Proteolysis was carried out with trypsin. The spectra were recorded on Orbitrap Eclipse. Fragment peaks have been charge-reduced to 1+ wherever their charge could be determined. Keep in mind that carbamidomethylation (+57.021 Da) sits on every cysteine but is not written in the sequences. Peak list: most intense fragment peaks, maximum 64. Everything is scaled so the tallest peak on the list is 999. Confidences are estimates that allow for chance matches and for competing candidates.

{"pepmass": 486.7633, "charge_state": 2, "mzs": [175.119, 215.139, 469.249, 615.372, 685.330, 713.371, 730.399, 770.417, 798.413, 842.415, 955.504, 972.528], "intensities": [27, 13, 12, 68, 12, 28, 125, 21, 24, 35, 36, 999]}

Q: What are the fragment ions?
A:
y1 +R 175.119
y5 615.372
y6 +D 730.399
b6 685.330
b7 +L 798.413
y6-NH3 713.371
y7-NH3 842.415
a2 215.139
a7 770.417
parent 972.528

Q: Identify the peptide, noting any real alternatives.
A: IEDRGNLR
Assignment confidence: almost certain, 99%
Alternatives: nothing close